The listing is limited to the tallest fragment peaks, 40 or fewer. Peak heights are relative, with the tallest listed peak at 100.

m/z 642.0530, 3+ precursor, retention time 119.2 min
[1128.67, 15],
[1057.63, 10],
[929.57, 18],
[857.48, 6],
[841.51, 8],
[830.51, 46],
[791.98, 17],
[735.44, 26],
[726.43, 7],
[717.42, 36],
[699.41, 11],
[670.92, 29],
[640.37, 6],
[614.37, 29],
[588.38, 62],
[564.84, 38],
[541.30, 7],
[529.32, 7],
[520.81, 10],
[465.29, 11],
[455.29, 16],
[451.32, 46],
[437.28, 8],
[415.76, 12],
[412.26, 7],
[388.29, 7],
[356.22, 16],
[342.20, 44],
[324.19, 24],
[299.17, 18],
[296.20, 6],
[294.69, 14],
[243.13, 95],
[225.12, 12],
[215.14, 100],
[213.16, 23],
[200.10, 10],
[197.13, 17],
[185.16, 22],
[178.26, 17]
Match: EIVLELVAQVLEHK(tmtpro)
Estimated confidence: near certain
Modified residues: a TMTpro tag on K14
Theoretical neutral mass: 1923.1366 Da
Error: +0.3 ppm
Share of listed intensity explained: 93%
Backbone bonds with an ion: 12 of 13
Residues the ladder does not order: E1-I2
Matched peaks:
  185.16 int IV-CO
  200.10 int AQ
  213.16 int IV
  215.14 a2
  225.12 b2-H2O
  243.13 b2
  294.69 y2^2
  299.17 int VAQ
  324.19 b3-H2O
  342.20 b3
  356.22 int LEL
  412.26 int LVAQ
  415.76 y4^2
  437.28 b4-H2O
  451.32 y1
  455.29 b4
  465.29 y5^2
  520.81 y6-NH3^2
  529.32 y6^2
  564.84 y7^2
  588.38 y2
  614.37 y8^2
  670.92 y9^2
  699.41 y3-H2O
  717.42 y3
  726.43 y10-H2O^2
  735.44 y10^2
  791.98 y11^2
  830.51 y4
  841.51 y12^2
  929.57 y5
  1057.63 y6
  1128.67 y7

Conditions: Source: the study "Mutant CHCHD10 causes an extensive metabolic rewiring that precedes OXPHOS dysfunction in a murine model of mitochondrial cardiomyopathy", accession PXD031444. Sample from Mus musculus. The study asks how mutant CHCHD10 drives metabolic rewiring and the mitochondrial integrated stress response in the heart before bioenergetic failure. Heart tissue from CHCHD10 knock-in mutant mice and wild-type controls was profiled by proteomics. Sample details: material: heart. The digestion used trypsin. Precursors were fragmented using HCD; instrument: Orbitrap Fusion Lumos.